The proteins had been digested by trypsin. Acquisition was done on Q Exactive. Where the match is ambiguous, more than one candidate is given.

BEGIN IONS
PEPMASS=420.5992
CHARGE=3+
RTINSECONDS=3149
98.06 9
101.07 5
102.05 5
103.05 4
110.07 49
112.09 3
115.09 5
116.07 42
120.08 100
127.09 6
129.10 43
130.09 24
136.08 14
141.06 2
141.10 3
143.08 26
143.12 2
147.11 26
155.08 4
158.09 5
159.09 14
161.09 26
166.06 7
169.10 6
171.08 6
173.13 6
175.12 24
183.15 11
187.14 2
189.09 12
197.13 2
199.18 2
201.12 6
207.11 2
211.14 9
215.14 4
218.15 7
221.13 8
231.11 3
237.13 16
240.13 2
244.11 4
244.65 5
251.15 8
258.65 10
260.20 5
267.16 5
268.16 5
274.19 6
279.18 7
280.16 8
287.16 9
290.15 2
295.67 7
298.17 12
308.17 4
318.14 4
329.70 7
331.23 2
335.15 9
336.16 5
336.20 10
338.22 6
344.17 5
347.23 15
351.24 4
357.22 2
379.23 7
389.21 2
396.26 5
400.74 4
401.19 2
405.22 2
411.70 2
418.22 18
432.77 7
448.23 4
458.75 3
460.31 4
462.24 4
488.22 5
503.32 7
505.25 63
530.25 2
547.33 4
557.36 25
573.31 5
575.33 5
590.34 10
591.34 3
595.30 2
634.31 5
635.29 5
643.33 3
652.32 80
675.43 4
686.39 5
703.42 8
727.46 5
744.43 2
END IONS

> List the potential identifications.
KGPLHGIPISLK
Conf.: 99%
Alternative assignments: none found

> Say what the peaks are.
H immonium (110.07); y1-H2O (129.10); y1-NH3 (130.09); y1 (147.11); b2-NH3 (169.10); b5-NH3^2+ (258.65); y2 (260.20); b5^2+ (267.16); int GPL (268.16); y5^2+ (279.18); int PIS-H2O (280.16); b6-NH3^2+ (287.16); b6^2+ (295.67); int PIS (298.17); int LHG (308.17); y3 (347.23); b4-NH3 (379.23); b4 (396.26); b8^2+ (400.74); int GPLH (405.22); y8^2+ (432.77); y4 (460.31); y5 (557.36); b6-NH3 (573.31); b6 (590.34); a7 (675.43); b7-NH3 (686.39); b7 (703.42); y7 (727.46)

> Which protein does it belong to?
fatty acid amide hydrolase (MEDL_43801, A0A8S3TKX3), residues 149 to 160; number of other genes with the same peptide: 1.

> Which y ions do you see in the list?
y1, y2, y3, y4, y5, y7 and y8.

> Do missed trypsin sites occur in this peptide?
1, namely after K1.